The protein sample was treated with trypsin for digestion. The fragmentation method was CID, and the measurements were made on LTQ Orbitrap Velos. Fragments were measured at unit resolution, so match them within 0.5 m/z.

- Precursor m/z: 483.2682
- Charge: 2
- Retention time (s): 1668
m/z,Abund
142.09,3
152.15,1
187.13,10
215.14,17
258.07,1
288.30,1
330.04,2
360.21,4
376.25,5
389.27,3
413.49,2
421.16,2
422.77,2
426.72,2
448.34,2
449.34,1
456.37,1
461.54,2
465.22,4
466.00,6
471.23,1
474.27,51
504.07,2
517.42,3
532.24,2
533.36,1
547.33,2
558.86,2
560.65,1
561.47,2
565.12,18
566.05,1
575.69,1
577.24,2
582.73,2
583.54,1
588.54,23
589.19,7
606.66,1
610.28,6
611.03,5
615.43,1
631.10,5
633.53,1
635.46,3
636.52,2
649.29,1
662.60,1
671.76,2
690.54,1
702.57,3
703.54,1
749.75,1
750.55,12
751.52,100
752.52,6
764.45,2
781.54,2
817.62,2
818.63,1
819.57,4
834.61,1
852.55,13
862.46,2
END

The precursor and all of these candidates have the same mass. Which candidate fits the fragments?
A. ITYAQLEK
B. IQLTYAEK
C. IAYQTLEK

A, which is ITYAQLEK.

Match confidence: very strong
Peak annotations:
187.13 a2
215.14 b2
360.21 b3-H2O
376.25 y6++
389.27 y3
474.27 prec-H2O++
517.42 y4
588.54 y5
751.52 y6
752.52 y6 13C
819.57 b7
852.55 y7